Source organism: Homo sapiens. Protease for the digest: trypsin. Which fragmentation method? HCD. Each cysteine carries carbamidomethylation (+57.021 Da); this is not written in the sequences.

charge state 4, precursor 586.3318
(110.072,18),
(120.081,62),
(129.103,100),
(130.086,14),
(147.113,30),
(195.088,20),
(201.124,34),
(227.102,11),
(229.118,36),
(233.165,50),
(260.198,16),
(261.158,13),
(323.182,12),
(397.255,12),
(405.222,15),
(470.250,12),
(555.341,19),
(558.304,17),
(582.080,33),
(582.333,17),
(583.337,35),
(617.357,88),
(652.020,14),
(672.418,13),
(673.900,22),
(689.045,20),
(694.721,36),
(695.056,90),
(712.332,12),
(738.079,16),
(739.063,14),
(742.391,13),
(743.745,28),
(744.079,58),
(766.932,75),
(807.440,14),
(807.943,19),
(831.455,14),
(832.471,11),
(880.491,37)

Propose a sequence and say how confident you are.
  LFKGHPETLEKFDKFKHLK	0.99

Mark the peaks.
ion	m/z
imm. H	110.072
imm. F	120.081
y(1)-H2O	129.103
y(1)-NH3	130.086
y(1)	147.113
int(GH)	195.088
int(PE)	227.102
a(2)	233.165
y(2)	260.198
b(2)	261.158
int(KGH)	323.182
y(3)	397.255
b(7)^2	405.222
int(FKGH)	470.250
a(5)	555.341
prec-NH3^4	582.080
prec-NH3^4 M+1	582.333
b(5)	583.337
y(16)^3	652.020
y(5)	672.418
y(17)^3	694.721
y(18)^3	743.745
y(18)^3 M+1	744.079
y(14)^2	880.491

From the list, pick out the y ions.
y1, y2, y3, y5, y14, y16, y17 and y18.